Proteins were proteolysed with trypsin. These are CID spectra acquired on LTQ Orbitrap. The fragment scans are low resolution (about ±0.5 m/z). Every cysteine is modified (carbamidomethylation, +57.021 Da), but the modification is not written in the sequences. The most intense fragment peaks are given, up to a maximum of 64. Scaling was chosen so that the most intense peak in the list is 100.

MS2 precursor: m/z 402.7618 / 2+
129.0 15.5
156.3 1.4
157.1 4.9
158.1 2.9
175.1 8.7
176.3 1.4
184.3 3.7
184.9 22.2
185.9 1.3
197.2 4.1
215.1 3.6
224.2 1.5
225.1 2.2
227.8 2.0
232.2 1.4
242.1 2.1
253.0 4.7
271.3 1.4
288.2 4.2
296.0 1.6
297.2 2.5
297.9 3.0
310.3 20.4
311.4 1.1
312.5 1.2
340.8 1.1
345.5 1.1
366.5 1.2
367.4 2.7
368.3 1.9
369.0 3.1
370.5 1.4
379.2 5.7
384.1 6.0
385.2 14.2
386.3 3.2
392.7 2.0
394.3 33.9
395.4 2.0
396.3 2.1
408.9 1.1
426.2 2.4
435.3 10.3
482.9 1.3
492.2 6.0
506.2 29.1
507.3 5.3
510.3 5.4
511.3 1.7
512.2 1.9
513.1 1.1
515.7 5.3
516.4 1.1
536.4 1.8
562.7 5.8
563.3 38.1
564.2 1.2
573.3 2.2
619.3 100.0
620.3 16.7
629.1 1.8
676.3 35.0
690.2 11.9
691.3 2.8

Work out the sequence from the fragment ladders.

The neutral mass calculated from the precursor m/z 402.7618 and charge 2+ is 803.509 Da.

We read the y series from the C-terminus, starting from water plus a proton (19.018):
y1 175.1: +156.1 = R
y3 379.2: +204.1 = possibly F + G, or G + M(+15.99) (order not shown)
y4 492.2: +113.0 = L/I
y5 563.3: +71.1 = A
y6 676.3: +113.0 = L/I
The whole peptide (MH+) lies 128.2 above the last y ion, matching K/Q

The b series is read from the N-terminus and starts from a proton (1.007):
b2 242.1: +241.1 = possibly K/Q + L/I (order not shown)
b4 426.2: +184.1 = possibly A + L/I, or P + S (order not shown)
b5 573.3: +147.1 = F
How far from the last b ion to MH+ minus water? 213.2 = possibly G + R, or N + V (order not shown)

The complement of y 175.1 lies 57.1 from b 573.3: G

Calculated mass 803.502 Da; matched peptide KIAIFGR. The mass differences alone cannot distinguish L from I or K from Q.

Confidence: 99%
Matched peaks: 175.1: y1; 379.2: y3; 492.2: y4; 563.3: y5; 676.3: y6; 242.1: b2; 426.2: b4; 573.3: b5; 157.1: y1-H2O; 215.1: y2-NH3; 225.1: b2-NH3; 564.2: y5 13C